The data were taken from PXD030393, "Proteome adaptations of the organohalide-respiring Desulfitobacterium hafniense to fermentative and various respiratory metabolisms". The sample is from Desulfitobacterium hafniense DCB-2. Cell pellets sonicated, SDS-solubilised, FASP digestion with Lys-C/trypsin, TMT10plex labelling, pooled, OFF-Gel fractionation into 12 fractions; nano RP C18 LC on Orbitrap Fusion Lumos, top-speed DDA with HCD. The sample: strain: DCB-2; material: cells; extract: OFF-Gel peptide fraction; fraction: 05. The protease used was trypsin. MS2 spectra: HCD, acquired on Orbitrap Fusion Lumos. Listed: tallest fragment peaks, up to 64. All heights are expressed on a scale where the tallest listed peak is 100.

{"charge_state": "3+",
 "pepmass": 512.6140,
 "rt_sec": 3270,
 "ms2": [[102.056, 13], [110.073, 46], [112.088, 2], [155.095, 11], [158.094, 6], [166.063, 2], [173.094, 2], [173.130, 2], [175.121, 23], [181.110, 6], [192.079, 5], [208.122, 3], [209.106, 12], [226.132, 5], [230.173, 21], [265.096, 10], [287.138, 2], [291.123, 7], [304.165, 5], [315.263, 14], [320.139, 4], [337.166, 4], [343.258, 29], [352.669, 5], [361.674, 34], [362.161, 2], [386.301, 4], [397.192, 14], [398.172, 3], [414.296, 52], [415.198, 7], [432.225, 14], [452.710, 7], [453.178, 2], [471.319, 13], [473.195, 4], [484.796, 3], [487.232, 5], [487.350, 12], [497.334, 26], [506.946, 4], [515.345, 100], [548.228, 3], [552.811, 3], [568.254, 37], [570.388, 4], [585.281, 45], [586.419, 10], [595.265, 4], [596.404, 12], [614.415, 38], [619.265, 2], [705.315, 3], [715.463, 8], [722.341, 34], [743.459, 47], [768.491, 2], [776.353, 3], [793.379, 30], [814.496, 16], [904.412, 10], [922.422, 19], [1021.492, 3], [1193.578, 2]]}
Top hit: [+229.1629]-IATVEAHH[+15.9949]QER (very likely)
Mods: a TMT 6/10/11-plex tag on the N-terminus and oxidation on H8; Formula: C62[13C]4H107N20[15N]O21; Calculated monoisotopic mass: 1534.8055 Da; Error: +9.5 ppm; Matched intensity: 89%; Backbone bonds with an ion: 10 of 10; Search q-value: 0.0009; From protein: Rubrerythrin (Dhaf_0382, B8G1S6); Protein positions: 127-137; Species: Desulfitobacterium hafniense; Measured neutral mass: 1534.820 Da; Order not shown by the fragments: none
Fragment annotation:
- b3, 515.345
- b2, 414.296
- b5, 743.459
- imm H, 110.073
- y4, 585.281
- b4, 614.415
- y4-NH3, 568.254
- y5++, 361.674
- y5, 722.341
- y6, 793.379
- b1, 343.258
- b3-H2O, 497.334
- y1, 175.121
- cleaved tag, 230.173
- y7, 922.422
- b6, 814.496
- y3, 432.225
- y6++, 397.192
- a1, 315.263
- imm E, 102.056
- b4-H2O, 596.404
- internal AH, 209.106
- a3, 487.350
- a4, 586.419
- y7-H2O, 904.412
- a5, 715.463
- y3-NH3, 415.198
- internal HH[+15.9949], 291.123
- y7-H2O++, 452.710
- y1-NH3, 158.094
- internal AH-CO, 181.110
- y2, 304.165
- y5-H2O++, 352.669
- a2, 386.301
- y5-NH3, 705.315
- y8, 1021.492
- b8++, 552.811
- y6-NH3, 776.353
- internal HH[+15.9949]QE, 548.228
- y2-NH3, 287.138
- internal AHH[+15.9949], 362.161
- y10, 1193.578
- imm R-NH3, 112.088
- internal AT, 173.094